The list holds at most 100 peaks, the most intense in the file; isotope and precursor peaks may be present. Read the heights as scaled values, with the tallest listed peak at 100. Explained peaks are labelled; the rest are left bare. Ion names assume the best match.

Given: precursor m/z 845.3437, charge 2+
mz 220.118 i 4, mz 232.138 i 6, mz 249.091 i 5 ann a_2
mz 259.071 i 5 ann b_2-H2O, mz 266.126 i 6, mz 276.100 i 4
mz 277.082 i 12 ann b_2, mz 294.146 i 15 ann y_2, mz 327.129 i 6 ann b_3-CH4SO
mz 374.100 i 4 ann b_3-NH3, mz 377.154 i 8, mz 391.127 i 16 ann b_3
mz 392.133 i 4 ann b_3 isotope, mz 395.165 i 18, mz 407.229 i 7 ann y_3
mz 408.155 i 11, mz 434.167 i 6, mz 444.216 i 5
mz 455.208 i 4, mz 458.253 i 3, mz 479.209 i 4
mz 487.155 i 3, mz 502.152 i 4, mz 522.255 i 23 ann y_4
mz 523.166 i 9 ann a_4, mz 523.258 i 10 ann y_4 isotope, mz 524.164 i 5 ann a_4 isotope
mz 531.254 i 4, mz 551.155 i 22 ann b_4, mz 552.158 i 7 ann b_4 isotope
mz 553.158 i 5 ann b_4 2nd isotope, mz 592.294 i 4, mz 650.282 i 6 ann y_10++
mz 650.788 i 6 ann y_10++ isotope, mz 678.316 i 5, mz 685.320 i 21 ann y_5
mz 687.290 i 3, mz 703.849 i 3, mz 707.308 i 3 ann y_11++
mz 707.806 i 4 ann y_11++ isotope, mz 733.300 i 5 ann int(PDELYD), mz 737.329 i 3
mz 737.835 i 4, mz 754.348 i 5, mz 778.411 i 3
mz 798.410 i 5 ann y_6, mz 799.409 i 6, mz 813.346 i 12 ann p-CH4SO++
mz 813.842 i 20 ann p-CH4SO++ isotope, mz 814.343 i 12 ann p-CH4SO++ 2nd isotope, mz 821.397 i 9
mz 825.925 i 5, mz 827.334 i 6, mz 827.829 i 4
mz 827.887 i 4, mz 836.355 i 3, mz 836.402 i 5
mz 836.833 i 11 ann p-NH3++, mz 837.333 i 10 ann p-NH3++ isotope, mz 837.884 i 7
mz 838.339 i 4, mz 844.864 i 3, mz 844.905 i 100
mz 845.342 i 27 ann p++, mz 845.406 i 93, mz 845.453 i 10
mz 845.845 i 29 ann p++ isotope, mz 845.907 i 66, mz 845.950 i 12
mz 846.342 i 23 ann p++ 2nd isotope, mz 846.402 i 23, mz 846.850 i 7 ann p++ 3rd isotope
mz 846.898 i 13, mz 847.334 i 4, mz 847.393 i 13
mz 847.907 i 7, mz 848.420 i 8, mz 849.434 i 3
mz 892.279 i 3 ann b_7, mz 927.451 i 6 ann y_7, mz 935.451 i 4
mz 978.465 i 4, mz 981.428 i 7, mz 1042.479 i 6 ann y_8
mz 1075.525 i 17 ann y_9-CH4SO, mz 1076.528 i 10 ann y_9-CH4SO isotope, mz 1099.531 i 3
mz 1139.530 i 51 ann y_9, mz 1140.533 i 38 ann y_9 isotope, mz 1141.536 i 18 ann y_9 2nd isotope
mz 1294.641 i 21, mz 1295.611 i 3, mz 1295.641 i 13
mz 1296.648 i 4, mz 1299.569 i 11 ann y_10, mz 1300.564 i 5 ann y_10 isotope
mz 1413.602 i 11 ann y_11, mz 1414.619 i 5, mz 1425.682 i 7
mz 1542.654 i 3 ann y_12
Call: M[+15.9949]ENC[+57.0215]PDELYDIM[+15.9949]K (prob. 0.99)
Modifications: oxidation on M1, carbamidomethylation on C4 and oxidation on M12; Elemental formula: C69H108N16O27S3; Mass error: -0.2 ppm; Matched intensity: 47%; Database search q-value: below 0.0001; Protein: Tyrosine-protein kinase Lyn (Lyn, P25911); Location: 465-477; Taxon: Mus musculus; Residues the ladder does not order: M12-K13

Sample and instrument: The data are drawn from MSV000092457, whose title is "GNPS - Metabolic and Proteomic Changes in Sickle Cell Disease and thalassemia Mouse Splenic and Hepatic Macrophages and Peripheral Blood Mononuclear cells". Organism(s): Mus musculus. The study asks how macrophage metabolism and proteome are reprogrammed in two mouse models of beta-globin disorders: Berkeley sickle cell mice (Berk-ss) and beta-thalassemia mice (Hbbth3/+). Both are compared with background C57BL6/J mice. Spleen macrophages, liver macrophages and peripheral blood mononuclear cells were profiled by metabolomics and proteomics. Conditions of this sample: material: spleen macrophages; health: beta-thalassemia; genotype: Hbbth3/+ (heterozygous beta1/beta2 globin deletion). The sample was digested using trypsin. Spectra from timsTOF Pro 2.